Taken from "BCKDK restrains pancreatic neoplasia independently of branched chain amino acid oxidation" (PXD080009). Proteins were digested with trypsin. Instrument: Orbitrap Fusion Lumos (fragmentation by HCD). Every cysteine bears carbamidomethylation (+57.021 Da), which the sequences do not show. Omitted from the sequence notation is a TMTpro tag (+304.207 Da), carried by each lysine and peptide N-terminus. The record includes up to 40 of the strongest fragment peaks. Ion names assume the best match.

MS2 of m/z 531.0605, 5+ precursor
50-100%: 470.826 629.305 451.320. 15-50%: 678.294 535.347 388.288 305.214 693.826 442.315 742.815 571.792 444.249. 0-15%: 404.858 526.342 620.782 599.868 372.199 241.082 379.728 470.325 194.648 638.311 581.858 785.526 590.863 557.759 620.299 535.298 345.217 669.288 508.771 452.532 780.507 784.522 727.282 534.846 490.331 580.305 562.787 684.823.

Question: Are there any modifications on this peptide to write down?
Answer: Yes, it is modified: phosphorylation on S4 and phosphorylation on S7.

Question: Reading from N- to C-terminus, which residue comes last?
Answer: K = lysine.

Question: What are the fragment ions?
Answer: 451.320: y1 +K; 442.315: y2++ +K; 470.826: y3++ +G; 535.347: y4++ +E; 599.868: y5++ +E; 345.217: b3++ +RVE; 557.759: b6++ +S(ph)EE; 727.282: b9++ +S(ph)GD; 526.342: y4-H2O++; 590.863: y5-H2O++; 379.728: b4-H3PO4++; 444.249: b5-H3PO4++; 508.771: b6-H3PO4++; 620.782: b8-H3PO4++; 678.294: b9-H3PO4++; 742.815: b10-H3PO4++; 490.331: GK internal; 305.214: cleaved tag

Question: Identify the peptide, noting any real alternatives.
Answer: RVES(ph)EES(ph)GDEEGKK (secure)

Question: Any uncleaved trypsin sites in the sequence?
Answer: 2, on the C-terminal side of R1 and K13.